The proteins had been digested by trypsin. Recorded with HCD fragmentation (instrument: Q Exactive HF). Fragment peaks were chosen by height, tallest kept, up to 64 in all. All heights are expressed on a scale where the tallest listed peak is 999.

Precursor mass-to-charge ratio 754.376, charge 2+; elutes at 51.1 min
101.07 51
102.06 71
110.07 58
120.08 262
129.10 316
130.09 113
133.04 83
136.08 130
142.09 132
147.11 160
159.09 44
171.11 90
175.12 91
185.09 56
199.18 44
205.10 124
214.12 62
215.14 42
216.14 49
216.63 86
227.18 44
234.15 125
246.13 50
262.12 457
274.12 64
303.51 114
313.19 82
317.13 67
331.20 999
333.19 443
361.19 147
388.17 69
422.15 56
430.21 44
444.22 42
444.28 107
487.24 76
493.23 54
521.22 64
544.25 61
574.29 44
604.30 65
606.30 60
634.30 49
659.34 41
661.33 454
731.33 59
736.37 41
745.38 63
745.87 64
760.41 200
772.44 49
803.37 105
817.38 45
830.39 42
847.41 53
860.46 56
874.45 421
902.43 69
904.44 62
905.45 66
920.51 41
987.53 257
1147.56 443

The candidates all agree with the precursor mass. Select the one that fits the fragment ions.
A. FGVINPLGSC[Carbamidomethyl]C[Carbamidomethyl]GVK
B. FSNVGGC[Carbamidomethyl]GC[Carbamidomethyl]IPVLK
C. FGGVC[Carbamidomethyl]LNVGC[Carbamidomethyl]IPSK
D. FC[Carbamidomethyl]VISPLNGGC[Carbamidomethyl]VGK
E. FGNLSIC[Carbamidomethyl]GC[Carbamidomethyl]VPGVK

Choice C, FGGVC[Carbamidomethyl]LNVGC[Carbamidomethyl]IPSK.

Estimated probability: 0.99
Fragment assignments: 120.08 F immonium, 129.10 y1-H2O, 130.09 y1-NH3, 133.04 C(cam) immonium, 147.11 y1, 185.09 PS internal, 205.10 b2, 214.12 NV internal, 216.14 y2-H2O, 234.15 y2, 246.13 C[Carbamidomethyl]L-CO internal, 262.12 b3, 274.12 C[Carbamidomethyl]L internal, 313.19 y3-H2O, 317.13 GVC[Carbamidomethyl] internal, 331.20 y3, 333.19 a4, 361.19 b4, 388.17 C[Carbamidomethyl]LN internal, 444.28 y4, 487.24 VC[Carbamidomethyl]LN internal, 493.23 a5, 521.22 b5, 574.29 y10^2, 606.30 a6, 634.30 b6, 661.33 y6, 745.38 p-H2O^2, 745.87 p-NH3^2, 760.41 y7, 830.39 b8-NH3, 847.41 b8, 874.45 y8, 904.44 b9, 905.45 b9+i, 987.53 y9, 1147.56 y10